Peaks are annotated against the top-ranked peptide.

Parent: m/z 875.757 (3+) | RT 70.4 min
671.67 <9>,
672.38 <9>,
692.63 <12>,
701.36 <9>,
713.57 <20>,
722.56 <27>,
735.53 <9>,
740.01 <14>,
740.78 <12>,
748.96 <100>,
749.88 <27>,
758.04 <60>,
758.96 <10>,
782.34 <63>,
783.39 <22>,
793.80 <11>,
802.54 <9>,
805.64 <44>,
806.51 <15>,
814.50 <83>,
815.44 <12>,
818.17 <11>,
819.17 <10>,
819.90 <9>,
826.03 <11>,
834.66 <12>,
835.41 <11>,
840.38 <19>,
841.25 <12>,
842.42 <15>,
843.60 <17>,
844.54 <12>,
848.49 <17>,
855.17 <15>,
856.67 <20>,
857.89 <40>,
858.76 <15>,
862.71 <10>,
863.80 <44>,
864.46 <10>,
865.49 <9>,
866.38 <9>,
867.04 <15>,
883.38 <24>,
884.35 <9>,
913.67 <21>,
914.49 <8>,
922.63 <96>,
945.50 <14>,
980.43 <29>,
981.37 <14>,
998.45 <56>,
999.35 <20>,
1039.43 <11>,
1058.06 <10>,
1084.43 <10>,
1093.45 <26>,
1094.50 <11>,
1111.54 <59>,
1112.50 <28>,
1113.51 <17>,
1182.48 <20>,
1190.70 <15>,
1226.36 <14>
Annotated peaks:
883.38 y7
998.45 y8
1111.54 y9
1182.48 y10
722.56 b15++
758.04 b16++
814.50 b17++
1190.70 b23++
980.43 y8-H2O
748.96 b16-H2O++
782.34 y6 or b8
922.63 y17++ or b19++
884.35 y7 isotope
999.35 y8 isotope
1112.50 y9 isotope
Best match: SDLSHGANFAITGATALDTPYFEAR - high, 99%
Calculated mass: 2624.2507 Da
Share of listed intensity explained: 48%
Cleavages seen: 5 of 24
Precursor neutral mass: 2624.249 Da
Order not fixed by the main ion series: S1-T15, T19-E23, A24-R25

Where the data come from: Digestion of the proteins employed trypsin. Peptide fragmentation: CID. Expect fragment mass errors of up to 0.5 m/z.